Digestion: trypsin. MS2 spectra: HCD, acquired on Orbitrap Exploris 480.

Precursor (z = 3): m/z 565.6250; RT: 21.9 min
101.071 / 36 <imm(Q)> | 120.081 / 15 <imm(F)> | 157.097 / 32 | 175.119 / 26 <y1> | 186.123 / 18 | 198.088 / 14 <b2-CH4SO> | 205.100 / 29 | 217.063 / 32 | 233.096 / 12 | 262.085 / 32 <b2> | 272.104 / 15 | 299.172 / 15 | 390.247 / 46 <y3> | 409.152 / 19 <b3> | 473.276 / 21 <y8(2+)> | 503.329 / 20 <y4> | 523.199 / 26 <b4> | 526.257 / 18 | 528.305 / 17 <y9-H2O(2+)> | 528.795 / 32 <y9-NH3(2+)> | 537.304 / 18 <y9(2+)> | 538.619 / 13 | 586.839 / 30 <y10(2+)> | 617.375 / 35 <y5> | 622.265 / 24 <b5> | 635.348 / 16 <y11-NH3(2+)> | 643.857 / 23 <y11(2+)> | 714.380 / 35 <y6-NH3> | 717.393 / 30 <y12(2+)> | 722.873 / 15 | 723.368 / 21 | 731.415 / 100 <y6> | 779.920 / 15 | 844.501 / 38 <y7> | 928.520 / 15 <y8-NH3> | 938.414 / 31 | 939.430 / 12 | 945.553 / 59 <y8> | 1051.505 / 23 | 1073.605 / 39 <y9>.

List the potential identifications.
M[Oxidation]NFNVQTLNNISKR (secure, 99%)

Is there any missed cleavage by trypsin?
The number of missed sites is 1: after K13.

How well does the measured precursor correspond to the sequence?
From the calculated m/z, 565.6263, an error of -2.2 ppm follows.

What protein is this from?
D-3-phosphoglycerate dehydrogenase (CPZ25_016590, A0A4P9CDB3), residues 1 to 14.